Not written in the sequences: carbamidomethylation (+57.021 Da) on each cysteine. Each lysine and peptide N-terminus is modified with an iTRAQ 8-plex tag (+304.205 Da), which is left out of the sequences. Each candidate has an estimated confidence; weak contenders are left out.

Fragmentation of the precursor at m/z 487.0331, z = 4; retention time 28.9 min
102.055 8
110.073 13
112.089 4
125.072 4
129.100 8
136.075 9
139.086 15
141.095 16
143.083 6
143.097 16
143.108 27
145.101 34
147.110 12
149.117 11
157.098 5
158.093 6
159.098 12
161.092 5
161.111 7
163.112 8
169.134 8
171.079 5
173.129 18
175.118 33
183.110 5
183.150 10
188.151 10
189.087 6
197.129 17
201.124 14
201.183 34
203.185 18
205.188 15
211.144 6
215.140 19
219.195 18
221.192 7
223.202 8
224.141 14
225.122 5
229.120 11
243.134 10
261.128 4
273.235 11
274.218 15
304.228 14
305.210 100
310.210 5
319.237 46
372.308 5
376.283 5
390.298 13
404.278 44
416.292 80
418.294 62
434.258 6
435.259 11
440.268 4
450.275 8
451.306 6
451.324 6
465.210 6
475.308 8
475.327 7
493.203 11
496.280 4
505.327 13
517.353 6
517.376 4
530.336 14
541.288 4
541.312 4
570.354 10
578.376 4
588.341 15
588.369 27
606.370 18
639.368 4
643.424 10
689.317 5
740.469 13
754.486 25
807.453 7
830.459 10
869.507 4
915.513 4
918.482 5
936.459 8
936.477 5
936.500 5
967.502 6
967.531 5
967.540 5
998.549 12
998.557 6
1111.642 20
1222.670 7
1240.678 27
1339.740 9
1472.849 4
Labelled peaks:
mz,ion
175.118,y1 +R
754.486,y3 +FK
869.507,y4 +D
435.259,y4²⁺
998.557,y5 +E
1111.642,y6 +L
1240.678,y7 +E
1339.740,y8 +V
418.294,b1 +I
505.327,b2 +S
606.370,b3 +T
158.093,y1-NH3
1222.670,y7-H2O
588.369,b3-H2O
390.298,a1
578.376,a3
102.055,imm. E
305.210,intact tag
Likeliest peptide: ISTVELEDFKR
Reliability: 99%
Molecular formula: C73[13C]14H145N21[15N]2O26; Error: -5.6 ppm; Cleavages seen: 9 of 10; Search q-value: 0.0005; Protein match: Asporin (ASPN, A0ABI7X2L0); Organism: Felis catus; Measured neutral mass: 1944.103 Da

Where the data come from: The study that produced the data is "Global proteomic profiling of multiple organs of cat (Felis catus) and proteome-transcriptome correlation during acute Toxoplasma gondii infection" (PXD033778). Sample origin: Felis catus. Experimental condition: time: 7 days post-infection. The digestion used trypsin. The instrument in this experiment was TripleTOF 5600.